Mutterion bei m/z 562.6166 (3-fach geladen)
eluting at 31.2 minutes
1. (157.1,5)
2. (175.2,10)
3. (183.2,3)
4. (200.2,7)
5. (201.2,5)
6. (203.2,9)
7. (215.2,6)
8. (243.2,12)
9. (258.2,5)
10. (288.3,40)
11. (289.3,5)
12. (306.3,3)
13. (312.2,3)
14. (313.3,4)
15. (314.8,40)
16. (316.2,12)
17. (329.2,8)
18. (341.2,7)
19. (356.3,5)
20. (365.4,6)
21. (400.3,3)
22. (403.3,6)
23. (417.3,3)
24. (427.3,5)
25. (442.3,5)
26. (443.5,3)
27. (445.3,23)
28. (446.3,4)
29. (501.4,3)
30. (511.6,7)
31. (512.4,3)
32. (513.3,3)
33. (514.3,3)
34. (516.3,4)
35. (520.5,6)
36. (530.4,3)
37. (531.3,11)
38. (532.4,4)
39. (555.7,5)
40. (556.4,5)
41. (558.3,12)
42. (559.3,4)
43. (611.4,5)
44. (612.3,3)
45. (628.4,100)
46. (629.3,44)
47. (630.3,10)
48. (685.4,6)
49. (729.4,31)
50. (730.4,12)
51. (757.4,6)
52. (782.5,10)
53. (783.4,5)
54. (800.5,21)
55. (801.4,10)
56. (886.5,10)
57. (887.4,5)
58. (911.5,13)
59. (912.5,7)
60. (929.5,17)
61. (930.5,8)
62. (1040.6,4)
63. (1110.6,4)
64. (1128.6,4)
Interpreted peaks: 175.2: y1 | 288.3: y2 | 403.3: y3 | 531.3: y4 | 628.4: y5 | 314.8: y5++ | 729.4: y6 | 365.4: y6++ | 800.5: y7 | 929.5: y8 | 1128.6: y10 | 203.2: b2 | 316.2: b3 | 445.3: b4 | 558.3: b5 | 757.4: b7 | 886.5: b8 | 157.1: y1-H2O | 514.3: y4-NH3 | 782.5: y7-H2O | 911.5: y8-H2O | 1110.6: y10-H2O | 427.3: b4-H2O | 417.3: a4 | 446.3: b4 isotope | 532.4: y4 isotope | 559.3: b5 isotope | 730.4: y6 isotope | 801.4: y7 isotope | 887.4: b8 isotope | 930.5: y8 isotope
First choice: SDIEIAQEATPQDIR (prob. 99%)
Monoisotopic mass: 1684.8268 Da | Precursor mass error: +0.7 ppm | Explained intensity: 68% | Bonds covered: 12 of 14 | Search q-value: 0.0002 | Precursor neutral mass: 1684.828 Da

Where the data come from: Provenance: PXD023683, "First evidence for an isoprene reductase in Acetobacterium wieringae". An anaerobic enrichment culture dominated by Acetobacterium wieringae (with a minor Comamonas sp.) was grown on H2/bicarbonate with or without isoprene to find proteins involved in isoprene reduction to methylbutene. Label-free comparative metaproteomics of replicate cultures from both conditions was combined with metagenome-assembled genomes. The sample: organism: enrichment culture (Acetobacterium wieringae and Comamonas sp.); material: cells; medium: H2/bicarbonate minimal medium; treatment: no isoprene; time: 10 days. Cleaved with trypsin. The fragmentation method was HCD, and the measurements were made on Orbitrap Fusion Lumos. Expect fragment mass errors of up to 0.5 m/z.